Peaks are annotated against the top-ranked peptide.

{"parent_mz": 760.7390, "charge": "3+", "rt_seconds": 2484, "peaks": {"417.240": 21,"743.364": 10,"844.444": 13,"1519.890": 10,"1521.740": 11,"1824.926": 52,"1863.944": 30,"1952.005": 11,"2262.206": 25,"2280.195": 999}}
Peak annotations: y3 (417.240), y6 (743.364), y7 (844.444), y15 (1824.926), b16 (1863.944), b13-H2O (1519.890), parent (2280.195)
Best match: [Acetyl]-TAIKHALQRDIFTPNDERL [60%]
Precursor neutral mass: 2279.195 Da

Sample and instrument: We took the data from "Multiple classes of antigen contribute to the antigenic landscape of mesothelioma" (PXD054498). The origin of the sample is Homo sapiens. Pleural effusion cells lysed; HLA class I complexes immunoprecipitated with W6/32 on Protein A resin, eluted with 10% acetic acid, filtered through a 5 kDa cutoff; Evosep One Whisper 20 SPD, timsTOF Pro 2 DDA with iRT peptides. Conditions of this sample: material: pleural effusion cells; clinical group: epithelioid malignant pleural mesothelioma; extract: HLA class I peptides (W6/32 immunoprecipitation). The peptides were analyzed without enzymatic digestion. Acquired on Bruker Daltonics timsTOF series.